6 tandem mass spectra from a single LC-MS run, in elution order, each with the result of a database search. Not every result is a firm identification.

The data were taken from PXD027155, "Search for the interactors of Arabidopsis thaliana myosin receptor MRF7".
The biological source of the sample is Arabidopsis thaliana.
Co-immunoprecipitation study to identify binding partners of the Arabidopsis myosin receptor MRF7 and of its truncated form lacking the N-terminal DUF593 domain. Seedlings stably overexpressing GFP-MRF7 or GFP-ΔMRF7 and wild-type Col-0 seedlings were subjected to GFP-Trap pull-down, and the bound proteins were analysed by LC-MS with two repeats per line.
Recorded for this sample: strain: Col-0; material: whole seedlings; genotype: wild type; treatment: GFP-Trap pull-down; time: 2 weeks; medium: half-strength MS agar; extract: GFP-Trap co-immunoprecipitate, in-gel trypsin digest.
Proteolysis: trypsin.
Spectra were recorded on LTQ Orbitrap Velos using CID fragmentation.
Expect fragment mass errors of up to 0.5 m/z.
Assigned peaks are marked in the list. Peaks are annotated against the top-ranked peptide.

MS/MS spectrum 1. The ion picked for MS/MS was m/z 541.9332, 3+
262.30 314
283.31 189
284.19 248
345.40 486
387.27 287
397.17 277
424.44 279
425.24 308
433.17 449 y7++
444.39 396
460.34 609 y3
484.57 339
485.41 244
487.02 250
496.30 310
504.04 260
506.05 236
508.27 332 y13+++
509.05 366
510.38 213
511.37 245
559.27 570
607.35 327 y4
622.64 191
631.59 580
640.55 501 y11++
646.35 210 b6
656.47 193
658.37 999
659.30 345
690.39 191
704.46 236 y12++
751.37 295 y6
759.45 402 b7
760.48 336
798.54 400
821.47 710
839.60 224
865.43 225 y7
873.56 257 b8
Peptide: TDKPFGINGSM[Oxidation]D[Carbamidomethyl]LR
Estimated confidence: likely, 65%
Other candidates: something unlisted - unlikely, 35%

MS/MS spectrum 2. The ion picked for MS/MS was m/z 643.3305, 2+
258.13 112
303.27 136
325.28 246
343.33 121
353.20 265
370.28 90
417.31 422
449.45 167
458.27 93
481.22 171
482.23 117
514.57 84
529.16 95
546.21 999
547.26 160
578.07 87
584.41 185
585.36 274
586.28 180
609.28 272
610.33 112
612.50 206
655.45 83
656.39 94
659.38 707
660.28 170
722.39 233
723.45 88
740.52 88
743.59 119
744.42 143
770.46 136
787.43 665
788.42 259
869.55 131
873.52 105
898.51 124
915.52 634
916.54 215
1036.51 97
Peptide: unidentified

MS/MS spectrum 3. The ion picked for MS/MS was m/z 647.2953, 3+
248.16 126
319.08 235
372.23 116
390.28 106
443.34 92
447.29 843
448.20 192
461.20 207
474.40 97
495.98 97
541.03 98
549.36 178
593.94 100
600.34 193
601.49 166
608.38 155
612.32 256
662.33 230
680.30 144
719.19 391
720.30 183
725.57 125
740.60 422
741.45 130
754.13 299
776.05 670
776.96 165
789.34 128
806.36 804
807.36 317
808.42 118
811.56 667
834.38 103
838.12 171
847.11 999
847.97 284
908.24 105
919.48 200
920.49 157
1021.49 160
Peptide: no confident match

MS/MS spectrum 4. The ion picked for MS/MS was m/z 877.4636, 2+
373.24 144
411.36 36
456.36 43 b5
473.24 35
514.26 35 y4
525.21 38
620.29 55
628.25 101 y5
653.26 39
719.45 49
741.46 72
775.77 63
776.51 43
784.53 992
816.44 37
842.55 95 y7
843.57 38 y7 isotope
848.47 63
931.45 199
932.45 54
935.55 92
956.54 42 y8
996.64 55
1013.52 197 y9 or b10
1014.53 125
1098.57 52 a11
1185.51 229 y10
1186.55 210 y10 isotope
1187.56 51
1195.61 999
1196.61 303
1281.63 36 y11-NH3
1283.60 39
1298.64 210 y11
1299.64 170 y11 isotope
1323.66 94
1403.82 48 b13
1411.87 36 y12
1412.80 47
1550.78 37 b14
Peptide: TGALLLD[Carbamidomethyl]GNTLNYFGK
Estimated confidence: likely, 75%
Other candidates: something unlisted - unlikely, 25%

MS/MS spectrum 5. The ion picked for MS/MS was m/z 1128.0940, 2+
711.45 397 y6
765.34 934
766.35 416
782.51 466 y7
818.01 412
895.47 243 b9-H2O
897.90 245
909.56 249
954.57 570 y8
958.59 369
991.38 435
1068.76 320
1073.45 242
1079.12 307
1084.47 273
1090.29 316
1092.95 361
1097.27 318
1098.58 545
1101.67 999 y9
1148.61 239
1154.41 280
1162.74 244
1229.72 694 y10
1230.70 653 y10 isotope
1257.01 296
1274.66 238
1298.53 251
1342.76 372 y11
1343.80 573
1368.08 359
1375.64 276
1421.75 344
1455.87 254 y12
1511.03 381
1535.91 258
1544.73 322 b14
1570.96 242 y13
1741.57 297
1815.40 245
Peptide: ALGEAQDDILQFD[Carbamidomethyl]APVLINR
Estimated confidence: possible, 40%
Other candidates: something unlisted - possible, 60%

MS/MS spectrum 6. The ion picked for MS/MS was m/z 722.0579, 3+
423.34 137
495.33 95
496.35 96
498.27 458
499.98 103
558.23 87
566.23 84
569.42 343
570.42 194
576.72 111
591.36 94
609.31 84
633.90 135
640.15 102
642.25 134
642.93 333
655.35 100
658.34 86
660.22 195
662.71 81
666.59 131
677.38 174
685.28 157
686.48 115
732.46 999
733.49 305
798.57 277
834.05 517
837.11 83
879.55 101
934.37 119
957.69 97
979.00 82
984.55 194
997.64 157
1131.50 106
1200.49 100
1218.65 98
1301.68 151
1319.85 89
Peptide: no peptide assigned